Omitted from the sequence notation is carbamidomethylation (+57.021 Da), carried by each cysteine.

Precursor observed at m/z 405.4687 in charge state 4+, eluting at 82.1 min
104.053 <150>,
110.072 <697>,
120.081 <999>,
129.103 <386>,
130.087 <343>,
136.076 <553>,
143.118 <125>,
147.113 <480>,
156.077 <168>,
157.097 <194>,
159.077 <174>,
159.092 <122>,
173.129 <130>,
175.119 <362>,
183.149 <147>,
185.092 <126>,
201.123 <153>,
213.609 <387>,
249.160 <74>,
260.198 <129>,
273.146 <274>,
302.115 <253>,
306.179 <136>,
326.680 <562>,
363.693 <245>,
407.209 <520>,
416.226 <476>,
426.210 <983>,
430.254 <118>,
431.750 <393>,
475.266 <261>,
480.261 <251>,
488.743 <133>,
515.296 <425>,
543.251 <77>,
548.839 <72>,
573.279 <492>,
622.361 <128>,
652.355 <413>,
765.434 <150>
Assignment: PRGDFPSPIHVSGPR
Conf.: secure, 99%
Calculated mass: 1617.8376 Da | Precursor error: +5.0 ppm | Intensity explained: 56% | Protein match: Diamine oxidase [copper-containing] (AOC1, P19801) | Location: 287-301 | Organism: Homo sapiens | Neutral mass: 1617.846 Da
Interpreted peaks:
104.053 <150> <n/a>,
110.072 <697> <H immonium>,
120.081 <999> <F immonium>,
129.103 <386> <n/a>,
130.087 <343> <n/a>,
136.076 <553> <n/a>,
143.118 <125> <n/a>,
147.113 <480> <n/a>,
156.077 <168> <n/a>,
157.097 <194> <PS-CO internal>,
159.077 <174> <n/a>,
159.092 <122> <n/a>,
173.129 <130> <n/a>,
175.119 <362> <y(1)>,
183.149 <147> <n/a>,
185.092 <126> <PS internal>,
201.123 <153> <n/a>,
213.609 <387> <b(4)^2+>,
249.160 <74> <n/a>,
260.198 <129> <n/a>,
273.146 <274> <n/a>,
302.115 <253> <n/a>,
306.179 <136> <n/a>,
326.680 <562> <y(6)^2+>,
363.693 <245> <n/a>,
407.209 <520> <n/a>,
416.226 <476> <y(4)>,
426.210 <983> <b(4)>,
430.254 <118> <n/a>,
431.750 <393> <y(8)^2+>,
475.266 <261> <y(9)^2+>,
480.261 <251> <n/a>,
488.743 <133> <n/a>,
515.296 <425> <y(5)>,
543.251 <77> <n/a>,
548.839 <72> <n/a>,
573.279 <492> <b(5)>,
622.361 <128> <n/a>,
652.355 <413> <y(6)>,
765.434 <150> <y(7)>

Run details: Sampled organism(s): Homo sapiens. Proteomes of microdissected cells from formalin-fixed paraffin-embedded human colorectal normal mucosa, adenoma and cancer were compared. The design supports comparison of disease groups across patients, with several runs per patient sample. The protease here was trypsin. Spectra were acquired by HCD fragmentation.